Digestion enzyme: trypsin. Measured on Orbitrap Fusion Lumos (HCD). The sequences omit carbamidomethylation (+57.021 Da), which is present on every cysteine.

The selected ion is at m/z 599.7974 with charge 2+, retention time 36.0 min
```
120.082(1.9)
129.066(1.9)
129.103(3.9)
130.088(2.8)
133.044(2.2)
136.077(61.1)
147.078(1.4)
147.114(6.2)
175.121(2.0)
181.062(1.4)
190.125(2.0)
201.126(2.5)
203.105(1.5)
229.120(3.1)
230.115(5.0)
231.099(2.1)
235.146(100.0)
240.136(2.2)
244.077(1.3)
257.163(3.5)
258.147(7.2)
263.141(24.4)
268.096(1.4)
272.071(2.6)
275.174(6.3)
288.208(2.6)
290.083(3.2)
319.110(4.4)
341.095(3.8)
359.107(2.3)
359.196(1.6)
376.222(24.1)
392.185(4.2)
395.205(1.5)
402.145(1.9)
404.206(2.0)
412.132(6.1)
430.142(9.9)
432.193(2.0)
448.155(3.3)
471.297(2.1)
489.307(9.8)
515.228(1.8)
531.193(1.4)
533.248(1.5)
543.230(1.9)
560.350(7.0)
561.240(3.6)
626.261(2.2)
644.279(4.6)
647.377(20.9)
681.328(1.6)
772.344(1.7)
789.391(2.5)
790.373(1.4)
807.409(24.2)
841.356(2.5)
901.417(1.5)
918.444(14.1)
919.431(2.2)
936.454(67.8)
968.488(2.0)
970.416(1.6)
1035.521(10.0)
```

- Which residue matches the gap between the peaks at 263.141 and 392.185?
  Gap 129.044: glutamate (E), residue mass 129.043.

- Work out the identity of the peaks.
  147.11 [y1 +K]; 275.17 [y2 +Q]; 376.22 [y3 +T]; 489.31 [y4 +L]; 560.35 [y5 +A]; 647.38 [y6 +S]; 807.41 [y7 +C]; 404.21 [y7^2+]; 936.45 [y8 +E]; 1035.52 [y9 +V]; 263.14 [b2 +YV]; 392.19 [b3 +E]; 129.10 [y1-18]; 130.09 [y1-17]; 257.16 [y2-18]; 258.15 [y2-17]; 359.20 [y3-17]; 471.30 [y4-18]; 395.21 [y7-18^2+]; 918.44 [y8-18]; 919.43 [y8-17]; 235.15 [a2]; 201.13 [VE-28 internal]; 229.12 [VE internal]; 230.12 [TQ internal]; 272.07 [EC-18 internal]; 290.08 [EC internal]; 319.11 [CSA internal]; 432.19 [CSAL internal]; 448.16 [ECSA internal]; 133.04 [imm C(cam)]; 136.08 [imm Y]

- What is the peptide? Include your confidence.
  YVECSALTQK
Confidence: very high
Other possibilities: none close

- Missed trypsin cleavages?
  No, none.